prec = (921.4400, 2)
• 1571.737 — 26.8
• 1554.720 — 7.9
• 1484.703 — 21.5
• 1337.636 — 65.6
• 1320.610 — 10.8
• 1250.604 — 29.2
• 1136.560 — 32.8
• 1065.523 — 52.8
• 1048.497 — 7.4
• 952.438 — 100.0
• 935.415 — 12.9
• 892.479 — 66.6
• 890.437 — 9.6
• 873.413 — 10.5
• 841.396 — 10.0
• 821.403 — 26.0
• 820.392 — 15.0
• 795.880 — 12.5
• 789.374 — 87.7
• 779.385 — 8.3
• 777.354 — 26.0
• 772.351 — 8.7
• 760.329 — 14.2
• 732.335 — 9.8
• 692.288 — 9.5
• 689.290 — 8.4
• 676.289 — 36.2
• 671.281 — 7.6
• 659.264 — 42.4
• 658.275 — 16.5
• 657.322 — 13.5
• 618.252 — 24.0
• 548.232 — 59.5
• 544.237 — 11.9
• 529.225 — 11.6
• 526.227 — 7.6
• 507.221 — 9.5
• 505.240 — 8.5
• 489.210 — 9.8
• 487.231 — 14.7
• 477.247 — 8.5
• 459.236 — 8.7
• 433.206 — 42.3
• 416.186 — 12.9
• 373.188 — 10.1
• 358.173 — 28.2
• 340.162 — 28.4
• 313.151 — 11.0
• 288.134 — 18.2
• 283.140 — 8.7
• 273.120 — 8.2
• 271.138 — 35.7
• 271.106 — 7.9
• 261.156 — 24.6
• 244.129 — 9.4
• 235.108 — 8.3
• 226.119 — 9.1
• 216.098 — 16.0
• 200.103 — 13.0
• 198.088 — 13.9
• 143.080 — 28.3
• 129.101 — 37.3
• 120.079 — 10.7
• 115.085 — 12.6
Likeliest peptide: AAQSFSNALYLQDGDKN - 99%
Modified residues: none
Theoretical neutral mass: 1840.8592 Da
Explained intensity: 73%
Bond coverage: 13 of 16
Species: Homo sapiens
Precursor neutral mass: 1840.865 Da
Order not shown by the fragments: G14-D15, K16-N17
Peak identities:
• 1571.737 — 26.8 "y(14)"
• 1554.720 — 7.9 "y(14)-NH3"
• 1484.703 — 21.5 "y(13)"
• 1337.636 — 65.6 "y(12)"
• 1320.610 — 10.8 "y(12)-NH3"
• 1250.604 — 29.2 "y(11)"
• 1136.560 — 32.8 "y(10)"
• 1065.523 — 52.8 "y(9)"
• 1048.497 — 7.4 "y(9)-NH3"
• 952.438 — 100.0 "y(8)"
• 935.415 — 12.9 "y(8)-NH3"
• 892.479 — 66.6 "unknown"
• 890.437 — 9.6 "b(9)"
• 873.413 — 10.5 "b(9)-NH3"
• 841.396 — 10.0 "y(15)-H2O++"
• 821.403 — 26.0 "unknown"
• 820.392 — 15.0 "unknown"
• 795.880 — 12.5 "unknown"
• 789.374 — 87.7 "y(7)"
• 779.385 — 8.3 "unknown"
• 777.354 — 26.0 "b(8)"
• 772.351 — 8.7 "y(7)-NH3"
• 760.329 — 14.2 "b(8)-NH3"
• 732.335 — 9.8 "unknown"
• 692.288 — 9.5 "unknown"
• 689.290 — 8.4 "b(7)-NH3"
• 676.289 — 36.2 "y(6)"
• 671.281 — 7.6 "unknown"
• 659.264 — 42.4 "y(6)-NH3"
• 658.275 — 16.5 "y(6)-H2O"
• 657.322 — 13.5 "unknown"
• 618.252 — 24.0 "unknown"
• 548.232 — 59.5 "y(5)"
• 544.237 — 11.9 "unknown"
• 529.225 — 11.6 "unknown"
• 526.227 — 7.6 "unknown"
• 507.221 — 9.5 "unknown"
• 505.240 — 8.5 "b(5)"
• 489.210 — 9.8 "unknown"
• 487.231 — 14.7 "b(5)-H2O"
• 477.247 — 8.5 "a(5)"
• 459.236 — 8.7 "unknown"
• 433.206 — 42.3 "y(4)"
• 416.186 — 12.9 "unknown"
• 373.188 — 10.1 "unknown"
• 358.173 — 28.2 "b(4)"
• 340.162 — 28.4 "b(4)-H2O"
• 313.151 — 11.0 "unknown"
• 288.134 — 18.2 "unknown"
• 283.140 — 8.7 "unknown"
• 273.120 — 8.2 "internal-SNA"
• 271.138 — 35.7 "b(3)"
• 271.106 — 7.9 "unknown"
• 261.156 — 24.6 "y(2)"
• 244.129 — 9.4 "y(2)-NH3"
• 235.108 — 8.3 "internal-SF"
• 226.119 — 9.1 "unknown"
• 216.098 — 16.0 "internal-QS"
• 200.103 — 13.0 "internal-AQ"
• 198.088 — 13.9 "internal-QS-H2O"
• 143.080 — 28.3 "b(2)"
• 129.101 — 37.3 "unknown"
• 120.079 — 10.7 "imm(F)"
• 115.085 — 12.6 "a(2)"

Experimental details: Taxonomy: Homo sapiens. Fragmented by HCD.